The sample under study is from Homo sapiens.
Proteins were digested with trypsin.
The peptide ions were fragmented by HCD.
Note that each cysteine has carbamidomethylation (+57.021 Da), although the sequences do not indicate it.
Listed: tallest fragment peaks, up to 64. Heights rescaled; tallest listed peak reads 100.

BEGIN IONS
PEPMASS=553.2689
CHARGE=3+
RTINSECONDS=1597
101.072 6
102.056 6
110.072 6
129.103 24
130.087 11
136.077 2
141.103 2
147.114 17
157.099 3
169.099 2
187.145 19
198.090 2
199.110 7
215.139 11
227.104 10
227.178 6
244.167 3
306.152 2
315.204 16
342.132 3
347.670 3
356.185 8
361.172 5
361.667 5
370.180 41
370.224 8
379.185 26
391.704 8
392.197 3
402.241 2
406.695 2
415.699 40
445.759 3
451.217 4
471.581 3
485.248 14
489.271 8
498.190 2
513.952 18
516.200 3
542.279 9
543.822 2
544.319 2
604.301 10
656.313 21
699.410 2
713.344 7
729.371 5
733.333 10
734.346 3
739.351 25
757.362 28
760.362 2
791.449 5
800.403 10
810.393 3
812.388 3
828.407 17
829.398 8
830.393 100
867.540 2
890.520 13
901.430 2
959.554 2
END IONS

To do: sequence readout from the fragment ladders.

Since the precursor at m/z 553.2689 has charge 3+, its neutral mass is 1656.785 Da.

Starting from water plus a proton (19.018), the y series reads from the C-terminus:
y1 147.114: +128.096 = K
y3 315.204: +168.090 = perhaps A + P (order unknown)
y4 402.241: +87.037 = S
y5 489.271: +87.030 = S
y6 604.301: +115.030 = D
y7 733.333: +129.032 = E
y8 830.393: +97.060 = P
y9 901.430: +71.037 = A
From the end of the y ladder to the whole peptide (MH+): 756.36 = a gap, left open

b series, read from the N-terminus, starting from a proton (1.007):
b? 370.224: +369.217 = a gap, left open
b? 485.248: +115.024 = a mass that would fit D
b? 542.279: +57.031 = G
b? 656.313: +114.034 = N
b? 757.362: +101.049 = T
b? 828.407: +71.045 = A

These steps get as far as [gap 369.217][gap 115.024]GNTAPEDSS[gap 168.090]K, leaving the gaps open.

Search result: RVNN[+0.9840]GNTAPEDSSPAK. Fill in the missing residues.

The gap of 369.217 is RVN, calculated 369.212.
The gap of 115.024 is N[+0.9840], calculated 115.027.
The gap of 168.090 is PA, calculated 168.090.
The peptide's calculated mass is 1656.770 Da.

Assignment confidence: high, 98%
Matched peaks:
147.114  y1
315.204  y3
402.241  y4
489.271  y5
604.301  y6
733.333  y7
830.393  y8
415.699  y8(2+)
901.430  y9
451.217  y9(2+)
370.224  b3
485.248  b4
542.279  b5
656.313  b6
757.362  b7
379.185  b7(2+)
828.407  b8
129.103  y1-18
130.087  y1-17
812.388  y8-18
406.695  y8-18(2+)
739.351  b7-18
370.180  b7-18(2+)
810.393  b8-18
729.371  a7
800.403  a8
829.398  p(2+)
141.103  internal AP-28
169.099  internal AP
199.110  internal PE-28
227.104  internal PE
342.132  internal PED
102.056  E immonium